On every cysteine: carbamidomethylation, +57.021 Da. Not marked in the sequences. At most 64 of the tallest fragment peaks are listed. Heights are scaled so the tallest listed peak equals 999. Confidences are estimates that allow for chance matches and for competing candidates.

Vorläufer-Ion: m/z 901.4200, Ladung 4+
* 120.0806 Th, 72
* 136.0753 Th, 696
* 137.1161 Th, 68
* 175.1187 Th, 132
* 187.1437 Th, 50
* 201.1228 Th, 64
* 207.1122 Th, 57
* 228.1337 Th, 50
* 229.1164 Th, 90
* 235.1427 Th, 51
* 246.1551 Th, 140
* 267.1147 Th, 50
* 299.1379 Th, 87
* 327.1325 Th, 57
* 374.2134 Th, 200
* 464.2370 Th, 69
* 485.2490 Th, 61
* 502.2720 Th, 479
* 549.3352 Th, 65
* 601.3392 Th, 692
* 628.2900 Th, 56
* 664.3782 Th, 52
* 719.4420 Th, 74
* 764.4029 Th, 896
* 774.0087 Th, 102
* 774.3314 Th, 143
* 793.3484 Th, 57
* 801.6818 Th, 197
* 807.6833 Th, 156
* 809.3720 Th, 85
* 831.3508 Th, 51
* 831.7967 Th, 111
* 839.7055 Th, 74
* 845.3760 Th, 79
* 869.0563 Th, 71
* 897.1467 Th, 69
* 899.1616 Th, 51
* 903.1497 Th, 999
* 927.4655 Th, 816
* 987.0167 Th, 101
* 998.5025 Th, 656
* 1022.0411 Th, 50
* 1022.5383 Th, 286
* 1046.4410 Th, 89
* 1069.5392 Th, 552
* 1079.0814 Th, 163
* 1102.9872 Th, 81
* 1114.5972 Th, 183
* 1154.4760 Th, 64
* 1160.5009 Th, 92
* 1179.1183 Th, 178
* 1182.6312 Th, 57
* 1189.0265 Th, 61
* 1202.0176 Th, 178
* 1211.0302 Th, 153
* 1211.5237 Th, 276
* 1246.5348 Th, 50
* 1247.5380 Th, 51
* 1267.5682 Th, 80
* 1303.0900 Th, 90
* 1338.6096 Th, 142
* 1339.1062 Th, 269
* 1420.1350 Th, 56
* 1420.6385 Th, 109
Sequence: IDGNLDYRDHEKDQMTCLDTLAAYYVQQAR (prob. 0.99)
PTMs: only the fixed ones
Elemental formula: C153H236N44O53S2
Calculated mass: 3601.6566 Da
Mass error: -1.6 ppm
Explained intensity: 70%
Bond coverage: 15 of 29
Species: Homo sapiens
Order not fixed by the main ion series: I1-D2, G3-D6, Y7-C17
Matched peaks: 136.0753 Y immonium, 175.1187 y1, 201.1228 a2, 228.1337 internal NL, 229.1164 b2, 246.1551 y2, 299.1379 internal YY-CO, 327.1325 internal YY, 374.2134 y3, 464.2370 y7 2+, 485.2490 y4-NH3, 502.2720 y4, 601.3392 y5, 628.2900 b6, 764.4029 y6, 774.0087 b19 3+, 774.3314 b7-NH3, 807.6833 b20 3+, 845.3760 b21 3+, 869.0563 b22 3+, 927.4655 y7, 998.5025 y8, 1046.4410 b17 2+, 1069.5392 y9, 1102.9872 b18 2+, 1160.5009 b19 2+, 1182.6312 y10, 1202.0176 b20-H2O 2+, 1211.0302 b20 2+, 1211.5237 b20 2+ isotope, 1267.5682 b21 2+, 1303.0900 b22 2+, 1338.6096 b23 2+, 1339.1062 b23 2+ isotope, 1420.1350 b24 2+, 1420.6385 b24 2+ isotope

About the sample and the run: Sample source (organism): Homo sapiens. Experimental condition: extract: whole proteome; method: triplex SILAC (light/medium/heavy), basic reversed-phase fractionation, Q Exactive; silac mix: light lenalidomide 1 uM, medium lenalidomide 10 uM, heavy DMSO; fraction: 11. The proteins were cleaved with trypsin. Method used for fragmentation: HCD.